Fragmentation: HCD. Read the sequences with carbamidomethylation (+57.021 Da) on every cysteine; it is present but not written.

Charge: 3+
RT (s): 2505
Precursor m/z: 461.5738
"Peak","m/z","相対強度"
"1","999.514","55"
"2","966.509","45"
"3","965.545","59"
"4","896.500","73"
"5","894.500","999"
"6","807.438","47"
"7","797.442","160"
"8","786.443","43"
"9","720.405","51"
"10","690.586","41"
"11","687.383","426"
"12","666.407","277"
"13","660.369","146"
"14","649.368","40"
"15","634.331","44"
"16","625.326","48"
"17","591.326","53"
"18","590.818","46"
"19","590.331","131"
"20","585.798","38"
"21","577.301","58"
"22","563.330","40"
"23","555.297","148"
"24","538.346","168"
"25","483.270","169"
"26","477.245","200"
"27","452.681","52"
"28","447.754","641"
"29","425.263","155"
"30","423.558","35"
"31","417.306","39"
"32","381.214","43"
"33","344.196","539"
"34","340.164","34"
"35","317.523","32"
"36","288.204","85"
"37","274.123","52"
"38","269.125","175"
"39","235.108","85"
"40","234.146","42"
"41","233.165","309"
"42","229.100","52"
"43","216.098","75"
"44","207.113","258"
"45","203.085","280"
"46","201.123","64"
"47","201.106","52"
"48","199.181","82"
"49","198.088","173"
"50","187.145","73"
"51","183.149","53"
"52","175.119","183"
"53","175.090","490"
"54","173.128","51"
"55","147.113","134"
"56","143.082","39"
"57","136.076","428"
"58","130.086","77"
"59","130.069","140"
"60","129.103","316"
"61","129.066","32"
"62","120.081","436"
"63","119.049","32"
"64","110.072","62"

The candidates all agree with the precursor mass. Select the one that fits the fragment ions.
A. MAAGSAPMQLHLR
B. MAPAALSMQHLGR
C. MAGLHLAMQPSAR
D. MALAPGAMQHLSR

(A)

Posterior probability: 0.99
Assigned peaks: 175.12 -> y1, 288.20 -> y2, 425.26 -> y3, 538.35 -> y4, 666.41 -> y5, 797.44 -> y6, 894.50 -> y7, 447.75 -> y7++, 965.55 -> y8, 483.27 -> y8++, 555.30 -> y10++, 590.82 -> y11++, 203.09 -> b2, 274.12 -> b3, 175.09 -> a2, 129.07 -> int AG, 143.08 -> int AA, 198.09 -> int AGS-H2O, 201.11 -> int PM-CO, 216.10 -> int AGS, 229.10 -> int PM, 110.07 -> imm. H